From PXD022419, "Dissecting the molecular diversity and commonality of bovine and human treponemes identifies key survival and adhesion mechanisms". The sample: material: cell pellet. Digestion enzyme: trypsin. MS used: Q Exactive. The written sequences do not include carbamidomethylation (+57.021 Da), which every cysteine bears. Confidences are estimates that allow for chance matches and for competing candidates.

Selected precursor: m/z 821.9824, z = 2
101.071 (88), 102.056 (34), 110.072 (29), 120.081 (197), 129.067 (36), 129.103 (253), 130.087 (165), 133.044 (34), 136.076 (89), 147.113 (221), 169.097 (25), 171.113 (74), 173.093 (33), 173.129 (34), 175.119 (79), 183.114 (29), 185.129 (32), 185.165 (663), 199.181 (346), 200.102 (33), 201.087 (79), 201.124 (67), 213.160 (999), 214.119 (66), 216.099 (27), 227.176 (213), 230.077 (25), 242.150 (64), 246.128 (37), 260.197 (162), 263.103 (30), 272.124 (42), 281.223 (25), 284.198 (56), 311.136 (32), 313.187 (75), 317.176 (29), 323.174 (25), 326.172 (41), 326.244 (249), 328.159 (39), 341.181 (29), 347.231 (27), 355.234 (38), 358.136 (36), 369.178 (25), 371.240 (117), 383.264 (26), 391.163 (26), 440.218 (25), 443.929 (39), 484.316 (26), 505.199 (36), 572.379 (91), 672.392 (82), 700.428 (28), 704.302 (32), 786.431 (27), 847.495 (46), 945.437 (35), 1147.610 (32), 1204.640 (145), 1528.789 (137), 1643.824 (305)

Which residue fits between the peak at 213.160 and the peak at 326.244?
The gap comes to 113.084. The residue that fits is leucine or isoleucine (L/I), residue mass 113.084.

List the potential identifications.
1. LVIIGANDFQAQLIK: very high, 99%

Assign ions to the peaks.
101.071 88 Imm-Q
102.056 34 n/a
110.072 29 n/a
120.081 197 Imm-F
129.067 36 internal GA
129.103 253 y1-H2O
130.087 165 y1-NH3
133.044 34 n/a
136.076 89 n/a
147.113 221 y1
169.097 25 n/a
171.113 74 internal IG
173.093 33 n/a
173.129 34 n/a
175.119 79 n/a
183.114 29 n/a
185.129 32 n/a
185.165 663 a2
199.181 346 internal II-CO
200.102 33 internal QA
201.087 79 n/a
201.124 67 n/a
213.160 999 b2
214.119 66 n/a
216.099 27 n/a
227.176 213 internal II
230.077 25 internal ND
242.150 64 internal QL
246.128 37 n/a
260.197 162 y2
263.103 30 internal DF
272.124 42 n/a
281.223 25 n/a
284.198 56 internal IIG
311.136 32 n/a
313.187 75 internal AQL
317.176 29 n/a
323.174 25 n/a
326.172 41 n/a
326.244 249 b3
328.159 39 internal QAQ
341.181 29 n/a
347.231 27 n/a
355.234 38 internal QLI
358.136 36 internal GAND
369.178 25 n/a
371.240 117 n/a
383.264 26 internal VIIG
391.163 26 internal DFQ
440.218 25 n/a
443.929 39 n/a
484.316 26 y4-NH3
505.199 36 n/a
572.379 91 y5
672.392 82 n/a
700.428 28 y6
704.302 32 n/a
786.431 27 n/a
847.495 46 y7
945.437 35 n/a
1147.610 32 y10
1204.640 145 y11
1528.789 137 n/a
1643.824 305 n/a

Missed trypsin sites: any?
No missed cleavages.